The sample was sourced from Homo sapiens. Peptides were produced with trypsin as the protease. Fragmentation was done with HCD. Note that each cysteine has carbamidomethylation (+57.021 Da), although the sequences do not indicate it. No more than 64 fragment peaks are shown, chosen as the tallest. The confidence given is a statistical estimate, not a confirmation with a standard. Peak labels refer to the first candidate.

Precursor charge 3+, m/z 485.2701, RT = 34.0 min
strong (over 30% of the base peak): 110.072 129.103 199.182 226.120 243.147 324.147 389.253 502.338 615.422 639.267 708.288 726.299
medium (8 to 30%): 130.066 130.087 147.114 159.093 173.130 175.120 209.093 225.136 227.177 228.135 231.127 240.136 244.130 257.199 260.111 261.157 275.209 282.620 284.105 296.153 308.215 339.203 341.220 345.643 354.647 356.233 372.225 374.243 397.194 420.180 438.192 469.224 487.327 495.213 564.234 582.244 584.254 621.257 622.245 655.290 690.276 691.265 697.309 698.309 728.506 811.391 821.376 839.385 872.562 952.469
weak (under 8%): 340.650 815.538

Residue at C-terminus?
The residue is lysine (K).

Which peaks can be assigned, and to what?
- 147.11: y1
- 275.21: y2
- 389.25: y3
- 502.34: y4
- 615.42: y5
- 308.22: y5²⁺
- 728.51: y6
- 815.54: y7
- 872.56: y8
- 324.15: b2
- 438.19: b3
- 495.21: b4
- 582.24: b5
- 639.27: b6
- 726.30: b7
- 839.39: b8
- 952.47: b9
- 129.10: y1-H2O
- 130.09: y1-NH3
- 257.20: y2-H2O
- 372.23: y3-NH3
- 420.18: b3-H2O
- 564.23: b5-H2O
- 282.62: b5-H2O²⁺
- 621.26: b6-H2O
- 622.25: b6-NH3
- 708.29: b7-H2O
- 354.65: b7-H2O²⁺
- 821.38: b8-H2O
- 296.15: a2
- 698.31: a7
- 811.39: a8
- 199.18: internal LL-CO
- 227.18: internal LL
- 228.14: internal LN
- 243.15: internal NK
- 341.22: internal LLN
- 356.23: internal LNK
- 110.07: imm. H
- 159.09: imm. W

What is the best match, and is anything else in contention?
HWNGSGSLLLNKK
Confidence in the match: firm, 99%

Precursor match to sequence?
The calculated m/z equals 485.2685; accordingly, the error equals +3.2 ppm.

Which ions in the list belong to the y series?
y1, y2, y3, y4, y5, y6, y7 and y8.

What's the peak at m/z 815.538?
For m/z 815.538, the assignment is y7: the last 7 residues (SLLLNKK), charge 1+.

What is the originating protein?
Leucine-rich repeat-containing protein 36 (LRRC36, Q1X8D7), residues 539 to 551.